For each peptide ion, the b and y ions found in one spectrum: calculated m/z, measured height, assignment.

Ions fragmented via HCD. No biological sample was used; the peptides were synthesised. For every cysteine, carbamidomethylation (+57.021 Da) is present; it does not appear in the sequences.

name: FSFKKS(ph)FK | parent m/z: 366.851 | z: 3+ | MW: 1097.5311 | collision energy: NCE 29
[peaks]
147.1128 : 100 (y1)
235.1077 : 32 (b2)
294.1812 : 42 (y2)
432.7226 : 18 (y6(2+))
476.2386 : 17 (y7(2+))
638.3661 : 10 (b5)
717.3695 : 18 (y5)
//

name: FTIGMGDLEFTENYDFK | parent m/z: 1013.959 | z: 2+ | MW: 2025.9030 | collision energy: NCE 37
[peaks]
147.1128 : 33 (y1)
249.1234 : 86 (b2)
294.1812 : 100 (y2)
409.2082 : 45 (y3)
419.2289 : 8 (b4)
572.2715 : 41 (y4)
686.3144 : 56 (y5)
815.3570 : 29 (y6)
916.4047 : 40 (y7)
1063.4731 : 35 (y8)
1192.5157 : 18 (y9)
1305.5997 : 7 (y10)
1477.6482 : 6 (y12)
1665.7101 : 6 (y14)
//

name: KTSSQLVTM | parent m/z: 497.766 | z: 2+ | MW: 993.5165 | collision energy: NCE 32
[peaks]
150.0583 : 58 (y1)
230.1499 : 2 (b2)
251.1060 : 100 (y2)
266.6399 : 2 (b5(2+))
317.1819 : 1 (b3)
323.1819 : 4 (b6(2+))
423.2400 : 9 (b8(2+))
532.2725 : 25 (b5)
645.3566 : 54 (b6)
744.4250 : 50 (b7)
845.4727 : 13 (b8)
//

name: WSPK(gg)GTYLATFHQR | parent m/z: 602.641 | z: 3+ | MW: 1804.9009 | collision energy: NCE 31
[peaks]
175.1190 : 7 (y1)
220.6219 : 5 (y3(2+))
274.1186 : 18 (b2)
294.1561 : 5 (y4(2+))
303.1775 : 9 (y2)
335.6690 : 1 (b5(2+))
344.6799 : 10 (y5(2+))
380.1985 : 10 (y6(2+))
436.7405 : 6 (y7(2+))
440.2365 : 24 (y3)
518.2722 : 3 (y8(2+))
587.3049 : 24 (y4)
597.3067 : 13 (y10(2+))
688.3525 : 40 (y5)
718.3757 : 11 (y11(2+))
759.3896 : 46 (y6)
766.9020 : 100 (y12(2+))
771.3784 : 2 (b6)
810.4181 : 11 (y13(2+))
816.4019 : 4 (b13(2+))
872.4737 : 16 (y7)
934.4418 : 8 (b7)
1035.5370 : 7 (y8)
1047.5258 : 2 (b8)
1136.5847 : 3 (y9)
1193.6062 : 14 (y10)
//

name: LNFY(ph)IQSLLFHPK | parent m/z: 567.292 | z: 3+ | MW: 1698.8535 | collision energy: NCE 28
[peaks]
228.1343 : 27 (b2)
244.1656 : 45 (y2)
321.1921 : 7 (y5(2+))
375.2027 : 9 (b3)
381.2245 : 18 (y3)
528.2929 : 71 (y4)
618.2324 : 79 (b4)
641.3770 : 100 (y5)
731.3164 : 43 (b5)
736.8705 : 37 (y11(2+))
754.4610 : 36 (y6)
793.8920 : 27 (y12(2+))
841.4930 : 78 (y7)
969.5516 : 11 (y8)
1082.6357 : 11 (y9)
//

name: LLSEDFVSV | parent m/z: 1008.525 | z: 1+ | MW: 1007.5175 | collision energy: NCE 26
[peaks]
205.1183 : 5 (y2)
227.1754 : 15 (b2)
304.1867 : 5 (y3)
314.2074 : 12 (b3)
443.2500 : 8 (b4)
451.2551 : 3 (y4)
558.2770 : 52 (b5)
566.2820 : 3 (y5)
695.3246 : 4 (y6)
705.3454 : 86 (b6)
782.3567 : 8 (y7)
804.4138 : 100 (b7)
891.4458 : 32 (b8)
895.4407 : 3 (y8)
//

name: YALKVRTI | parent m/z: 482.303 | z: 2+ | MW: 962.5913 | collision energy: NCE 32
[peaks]
132.1019 : 2 (y1)
233.1496 : 2 (y2)
235.1077 : 57 (b2)
308.7107 : 21 (y5(2+))
348.1918 : 4 (b3)
365.2527 : 41 (y6(2+))
366.2318 : 4 (b6(2+))
389.2507 : 14 (y3)
400.7713 : 44 (y7(2+))
416.7556 : 3 (b7(2+))
488.3191 : 77 (y4)
575.3552 : 2 (b5)
616.4141 : 100 (y5)
729.4981 : 84 (y6)
731.4563 : 1 (b6)
800.5353 : 28 (y7)
//

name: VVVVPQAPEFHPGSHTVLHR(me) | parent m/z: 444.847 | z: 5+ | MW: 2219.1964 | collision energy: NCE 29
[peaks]
189.1346 : 44 (y1)
199.1441 : 88 (b2)
298.2125 : 100 (b3)
320.2005 : 8 (y5(2+))
326.1935 : 16 (y2)
339.8578 : 7 (y9(3+))
397.2809 : 65 (b4)
432.2459 : 5 (y7(2+))
439.2776 : 42 (y3)
460.7567 : 8 (y8(2+))
494.3337 : 6 (b5)
509.2831 : 100 (y9(2+))
509.9320 : 61 (y13(3+))
538.3460 : 25 (y4)
577.8125 : 12 (y10(2+))
622.3923 : 5 (b6)
639.3937 : 31 (y5)
651.3467 : 17 (y11(2+))
715.8680 : 24 (y12(2+))
764.3944 : 19 (y13(2+))
799.9130 : 5 (y14(2+))
863.4846 : 5 (y7)
1017.5588 : 39 (y9)
//

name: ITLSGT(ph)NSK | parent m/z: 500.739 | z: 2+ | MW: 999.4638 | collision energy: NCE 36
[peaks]
147.1128 : 22 (y1)
215.1390 : 100 (b2)
234.1448 : 20 (y2)
348.1878 : 52 (y3)
586.2232 : 7 (y5)
673.2552 : 77 (y6)
786.3394 : 43 (y7)
887.3870 : 29 (y8)
//